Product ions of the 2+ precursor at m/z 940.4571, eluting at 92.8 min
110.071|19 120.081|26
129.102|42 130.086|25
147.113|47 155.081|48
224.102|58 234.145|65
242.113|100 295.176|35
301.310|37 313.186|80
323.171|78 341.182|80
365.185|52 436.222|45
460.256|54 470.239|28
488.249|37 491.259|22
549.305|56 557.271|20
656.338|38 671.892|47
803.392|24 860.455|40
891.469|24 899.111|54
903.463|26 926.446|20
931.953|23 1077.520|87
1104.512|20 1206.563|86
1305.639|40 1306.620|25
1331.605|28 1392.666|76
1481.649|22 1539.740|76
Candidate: PGSVFSVEGENLDLAMSK, probability 99%
Chemical formula: C81H130N20O29S
Matched intensity: 78%
Bonds covered: 12 of 17
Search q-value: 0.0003
From protein: Plexin-B1 (Plxnb1, Q8CJH3)
Position in protein: 1380-1397
Taxon: Mus musculus
Fragment ions: imm(F) (120.081); y(1)-H2O (129.102); y(1)-NH3 (130.086); y(1) (147.113); b(2) (155.081); b(3)-H2O (224.102); y(2) (234.145); b(3) (242.113); a(4) (313.186); b(4)-H2O (323.171); b(4) (341.182); y(3) (365.185); y(4) (436.222); a(5) (460.256); b(5)-H2O (470.239); b(5) (488.249); y(5) (549.305); b(6)-H2O (557.271); b(7)-H2O (656.338); b(8) (803.392); precursor-NH3++ (931.953); y(10) (1077.520); y(11) (1206.563); y(12) (1305.639); b(13) (1331.605); y(13) (1392.666); y(14) (1539.740)

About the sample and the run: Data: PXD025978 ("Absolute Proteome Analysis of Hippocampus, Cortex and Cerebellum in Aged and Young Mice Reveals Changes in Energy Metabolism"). Species: Mus musculus. Sample conditions: strain: C57BL/10J; extract: SDS lysate, MED FASP LysC and trypsin digest. Proteolysis: trypsin. Instrument = Q Exactive HF; fragmentation = HCD.